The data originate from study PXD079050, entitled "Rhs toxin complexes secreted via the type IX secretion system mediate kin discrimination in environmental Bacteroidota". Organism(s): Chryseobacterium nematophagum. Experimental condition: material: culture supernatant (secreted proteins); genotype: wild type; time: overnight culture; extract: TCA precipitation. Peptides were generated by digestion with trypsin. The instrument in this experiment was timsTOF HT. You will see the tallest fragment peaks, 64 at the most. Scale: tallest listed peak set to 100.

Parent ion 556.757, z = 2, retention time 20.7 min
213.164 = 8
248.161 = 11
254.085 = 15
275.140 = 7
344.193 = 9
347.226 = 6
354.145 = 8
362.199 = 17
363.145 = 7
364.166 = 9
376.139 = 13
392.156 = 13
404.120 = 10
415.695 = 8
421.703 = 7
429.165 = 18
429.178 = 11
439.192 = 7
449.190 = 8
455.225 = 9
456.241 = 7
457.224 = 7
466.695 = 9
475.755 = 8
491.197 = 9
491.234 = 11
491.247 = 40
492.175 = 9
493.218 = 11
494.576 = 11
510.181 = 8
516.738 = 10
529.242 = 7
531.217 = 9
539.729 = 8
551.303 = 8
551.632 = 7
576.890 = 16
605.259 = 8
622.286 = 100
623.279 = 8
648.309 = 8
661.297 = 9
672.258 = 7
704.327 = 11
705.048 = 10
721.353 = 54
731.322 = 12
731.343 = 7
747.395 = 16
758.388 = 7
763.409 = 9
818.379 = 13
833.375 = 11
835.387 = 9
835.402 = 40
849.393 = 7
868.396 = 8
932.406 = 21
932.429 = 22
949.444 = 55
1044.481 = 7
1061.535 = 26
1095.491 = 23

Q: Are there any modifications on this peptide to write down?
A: Negative.

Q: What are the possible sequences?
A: YNNVMENTK - 99%

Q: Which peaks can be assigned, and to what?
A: {"y5": 622.29, "y8": 949.44, "y6": 721.35, "y4": 491.25, "y7": 835.40, "y8-NH3": 932.41, "y3": 362.20, "y7-NH3": 818.38, "b3": 392.16, "b4": 491.23, "y6-NH3": 704.33, "y2": 248.16, "y3-H2O": 344.19, "a3": 364.17, "y5-NH3": 605.26}